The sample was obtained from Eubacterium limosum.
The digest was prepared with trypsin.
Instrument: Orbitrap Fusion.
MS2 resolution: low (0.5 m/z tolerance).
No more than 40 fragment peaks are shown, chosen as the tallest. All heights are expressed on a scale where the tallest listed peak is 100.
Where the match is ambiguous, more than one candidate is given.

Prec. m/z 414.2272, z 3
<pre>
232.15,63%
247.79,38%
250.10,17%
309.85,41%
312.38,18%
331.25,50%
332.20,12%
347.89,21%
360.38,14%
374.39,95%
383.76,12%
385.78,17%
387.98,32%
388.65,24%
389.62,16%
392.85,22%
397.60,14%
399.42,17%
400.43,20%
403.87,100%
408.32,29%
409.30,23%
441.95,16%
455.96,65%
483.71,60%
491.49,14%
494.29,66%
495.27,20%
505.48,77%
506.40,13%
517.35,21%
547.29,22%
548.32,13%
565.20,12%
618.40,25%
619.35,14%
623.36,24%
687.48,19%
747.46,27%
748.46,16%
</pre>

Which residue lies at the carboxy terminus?
Arginine, written R.

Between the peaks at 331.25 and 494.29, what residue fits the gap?
Observed 163.04, residue mass 163.06, matched to tyrosine (Y).

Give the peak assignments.
y2 +GR = 232.15, y3 +V = 331.25, y4 +Y = 494.29, y4 2+ = 247.79, y5 +E = 623.36, y5 2+ = 312.38, y6 2+ +A = 347.89, b4 = 400.43, b5 +F = 547.29, b6 +A = 618.40, b6 2+ = 309.85, b7 +E = 747.46, b7 2+ = 374.39, b8 2+ +Y = 455.96, b9 2+ +V = 505.48, precursor-H2O 3+ = 408.32, y4 13C = 495.27, b7 13C = 748.46

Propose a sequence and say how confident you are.
KAVTFAEYVGR
Certainty: high, 99%

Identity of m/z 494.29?
m/z 494.29 is labelled y4, which refers to the last 4 residues (YVGR), charge 1+.

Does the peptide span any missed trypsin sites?
1 missed: after K1.

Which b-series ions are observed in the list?
b4, b5, b6, b7, b8 and b9.

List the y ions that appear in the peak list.
y2, y3, y4, y5 and y6.